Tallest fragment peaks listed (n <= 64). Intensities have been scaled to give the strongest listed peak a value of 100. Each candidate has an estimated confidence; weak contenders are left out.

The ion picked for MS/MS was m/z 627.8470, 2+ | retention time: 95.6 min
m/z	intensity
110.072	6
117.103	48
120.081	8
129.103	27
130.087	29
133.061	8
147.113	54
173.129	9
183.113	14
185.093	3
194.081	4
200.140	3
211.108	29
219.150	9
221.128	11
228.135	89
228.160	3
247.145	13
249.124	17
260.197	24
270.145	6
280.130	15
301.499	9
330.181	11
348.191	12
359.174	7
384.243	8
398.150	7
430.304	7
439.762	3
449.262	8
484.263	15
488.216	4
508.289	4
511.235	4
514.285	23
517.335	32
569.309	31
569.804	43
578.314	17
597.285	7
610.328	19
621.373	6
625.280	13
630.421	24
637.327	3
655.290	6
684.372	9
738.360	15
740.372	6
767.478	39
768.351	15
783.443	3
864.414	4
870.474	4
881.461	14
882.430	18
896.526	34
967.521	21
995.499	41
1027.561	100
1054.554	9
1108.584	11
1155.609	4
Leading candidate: VQMEHISGLIK (near certain)
Modified residues: none | Formula: C55H95N15O16S | Calculated mass: 1253.6802 Da | Error: -0.6 ppm | Matched intensity: 67% | Backbone bonds with an ion: 9 of 10 | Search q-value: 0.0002 | Protein match: Proteasome 26S subunit, non-ATPase 11 (PSMD11, A0A8V0ZZV1) | Position in protein: 345-355 | Protein's organism: Gallus gallus | Measured neutral mass: 1253.679 Da
What each peak is: 147.11: y1 | 260.20: y2 | 430.30: y4 | 517.34: y5 | 630.42: y6 | 767.48: y7 | 384.24: y7²⁺ | 896.53: y8 | 1027.56: y9 | 514.29: y9²⁺ | 578.31: y10²⁺ | 228.14: b2 | 359.17: b3 | 488.22: b4 | 625.28: b5 | 738.36: b6 | 995.50: b9 | 1108.58: b10 | 129.10: y1-H2O | 130.09: y1-NH3 | 439.76: y8-H2O²⁺ | 569.31: y10-H2O²⁺ | 569.80: y10-NH3²⁺ | 211.11: b2-NH3 | 200.14: a2 | 597.29: a5 | 398.15: internal-MEH | 511.24: internal-MEHI | 110.07: immonium H

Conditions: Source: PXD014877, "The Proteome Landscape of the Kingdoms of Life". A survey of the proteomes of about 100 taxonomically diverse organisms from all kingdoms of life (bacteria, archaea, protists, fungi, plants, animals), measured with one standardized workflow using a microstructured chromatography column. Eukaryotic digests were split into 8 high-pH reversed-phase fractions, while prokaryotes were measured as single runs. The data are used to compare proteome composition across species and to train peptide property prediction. Conditions of this sample: organism: Gallus gallus; fraction: high-pH fraction 7. Digestion of the proteins employed trypsin. How were the spectra acquired? On Q Exactive, using HCD.